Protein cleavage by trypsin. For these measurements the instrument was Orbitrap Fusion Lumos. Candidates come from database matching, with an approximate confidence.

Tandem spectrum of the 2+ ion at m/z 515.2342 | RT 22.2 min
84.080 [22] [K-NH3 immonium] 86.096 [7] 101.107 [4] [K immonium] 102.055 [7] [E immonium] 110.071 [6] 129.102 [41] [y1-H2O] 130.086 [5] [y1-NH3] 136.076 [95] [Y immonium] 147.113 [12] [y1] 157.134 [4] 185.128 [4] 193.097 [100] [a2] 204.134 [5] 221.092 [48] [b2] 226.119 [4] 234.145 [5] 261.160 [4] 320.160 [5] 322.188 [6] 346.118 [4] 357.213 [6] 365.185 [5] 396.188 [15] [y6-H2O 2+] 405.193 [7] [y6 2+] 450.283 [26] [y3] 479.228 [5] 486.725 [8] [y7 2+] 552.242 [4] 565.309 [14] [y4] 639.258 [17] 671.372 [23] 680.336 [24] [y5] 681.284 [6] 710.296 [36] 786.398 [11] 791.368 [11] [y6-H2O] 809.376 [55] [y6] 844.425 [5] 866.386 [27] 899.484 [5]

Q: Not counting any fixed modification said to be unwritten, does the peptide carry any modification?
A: Yes, the peptide has deamidation on N5.

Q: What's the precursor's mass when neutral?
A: The calculation (m/z − 1.00728) × 2 returns 1028.454 Da.

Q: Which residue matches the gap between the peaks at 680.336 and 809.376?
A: It works out to 129.040, which fits glutamate (E) (residue mass 129.043).

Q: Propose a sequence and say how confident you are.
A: GYEDN[+0.9840]FRK
Chance of being right: 99%
Next best: none close